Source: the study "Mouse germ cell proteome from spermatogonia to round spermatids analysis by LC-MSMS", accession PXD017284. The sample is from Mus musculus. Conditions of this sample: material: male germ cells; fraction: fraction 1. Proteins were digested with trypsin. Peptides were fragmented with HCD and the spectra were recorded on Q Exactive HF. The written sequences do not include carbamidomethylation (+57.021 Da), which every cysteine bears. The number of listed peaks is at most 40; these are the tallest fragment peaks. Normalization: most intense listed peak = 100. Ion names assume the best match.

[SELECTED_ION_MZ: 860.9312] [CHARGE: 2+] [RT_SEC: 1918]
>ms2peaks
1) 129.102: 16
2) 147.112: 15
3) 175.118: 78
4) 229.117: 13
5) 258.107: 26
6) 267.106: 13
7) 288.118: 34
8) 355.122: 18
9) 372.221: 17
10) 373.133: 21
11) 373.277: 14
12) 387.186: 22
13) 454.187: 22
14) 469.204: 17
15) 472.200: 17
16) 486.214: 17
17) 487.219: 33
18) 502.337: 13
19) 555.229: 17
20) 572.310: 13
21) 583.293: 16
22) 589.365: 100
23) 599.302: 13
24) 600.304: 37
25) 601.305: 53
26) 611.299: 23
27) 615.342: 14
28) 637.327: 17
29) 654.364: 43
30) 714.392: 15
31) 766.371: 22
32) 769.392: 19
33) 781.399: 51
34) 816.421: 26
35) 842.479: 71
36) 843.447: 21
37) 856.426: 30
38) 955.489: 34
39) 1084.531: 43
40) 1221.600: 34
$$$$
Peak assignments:
* 175.118 = y1
* 654.364 = y6
* 769.392 = y7
* 856.426 = y8
* 955.489 = y9
* 1084.531 = y10
* 1221.600 = y11
* 611.299 = y11(2+)
* 288.118 = b3
* 387.186 = b4
* 637.327 = b6
* 766.371 = b7
Hits:
* TGEVLHEVSN[Deamidated]GSVVHR, 0.99
Chemical formula: C72H117N23O26 | Theoretical neutral mass: 1719.8540 Da | Share of listed intensity explained: 36% | Backbone bonds with an ion: 9 of 15 | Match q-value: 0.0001 | Protein match: Zinc finger MYM-type protein 3 (Zmym3, Q9JLM4) | Location: 417-432 | Taxon: Mus musculus